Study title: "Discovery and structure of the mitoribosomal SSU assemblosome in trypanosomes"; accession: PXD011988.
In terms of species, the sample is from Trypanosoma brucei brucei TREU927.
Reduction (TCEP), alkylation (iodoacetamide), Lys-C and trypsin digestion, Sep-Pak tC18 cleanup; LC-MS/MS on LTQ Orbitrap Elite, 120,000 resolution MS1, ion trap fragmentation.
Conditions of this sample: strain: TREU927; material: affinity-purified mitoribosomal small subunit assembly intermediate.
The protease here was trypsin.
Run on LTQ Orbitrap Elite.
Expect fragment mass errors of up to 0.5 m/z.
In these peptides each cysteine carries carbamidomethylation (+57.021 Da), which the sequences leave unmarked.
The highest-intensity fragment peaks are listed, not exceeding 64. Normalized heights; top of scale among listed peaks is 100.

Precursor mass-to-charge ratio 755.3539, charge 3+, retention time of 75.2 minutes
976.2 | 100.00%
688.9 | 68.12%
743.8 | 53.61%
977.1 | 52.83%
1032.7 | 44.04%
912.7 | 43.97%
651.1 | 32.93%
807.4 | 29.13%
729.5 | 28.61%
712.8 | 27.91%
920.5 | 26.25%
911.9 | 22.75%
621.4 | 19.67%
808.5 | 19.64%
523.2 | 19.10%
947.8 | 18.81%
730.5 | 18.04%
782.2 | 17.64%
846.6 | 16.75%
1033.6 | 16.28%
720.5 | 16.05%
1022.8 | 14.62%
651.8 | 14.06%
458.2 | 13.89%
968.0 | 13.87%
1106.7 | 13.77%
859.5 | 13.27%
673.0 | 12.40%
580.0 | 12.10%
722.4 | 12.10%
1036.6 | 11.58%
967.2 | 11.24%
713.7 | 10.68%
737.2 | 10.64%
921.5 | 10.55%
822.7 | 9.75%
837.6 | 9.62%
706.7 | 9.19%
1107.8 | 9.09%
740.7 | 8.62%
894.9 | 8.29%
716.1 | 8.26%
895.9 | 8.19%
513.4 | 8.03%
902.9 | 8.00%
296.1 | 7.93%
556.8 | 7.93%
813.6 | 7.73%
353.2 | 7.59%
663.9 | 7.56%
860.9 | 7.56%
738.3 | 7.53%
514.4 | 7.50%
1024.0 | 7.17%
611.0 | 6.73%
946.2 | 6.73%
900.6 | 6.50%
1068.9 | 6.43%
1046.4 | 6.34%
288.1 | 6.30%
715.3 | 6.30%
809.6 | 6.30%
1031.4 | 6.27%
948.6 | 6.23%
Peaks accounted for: 458.2 = y3; 621.4 = y4; 807.4 = y5; 920.5 = y6; 1106.7 = y7; 846.6 = y12++; 911.9 = y13++; 947.8 = y14++; 976.2 = y15++; 651.1 = y15+++; 1032.7 = y16++; 688.9 = y16+++; 523.2 = b10++; 580.0 = b11++; 673.0 = b12++; 729.5 = b13++; 822.7 = b14++; 837.6 = y12-H2O++; 967.2 = y15-H2O++; 296.1 = b3-H2O; 353.2 = b4-H2O; 663.9 = b12-H2O++; 720.5 = b13-H2O++; 894.9 = b15-H2O++; 1036.6 = b17-H2O++; 808.5 = y5 isotope; 921.5 = y6 isotope; 1107.8 = y7 isotope
First choice: EAIGAMEHPAIWLWYPWR with a potassium ion in place of a proton (+37.956 Da); the site is not settled [probable]
Neutral mass: 2263.040 Da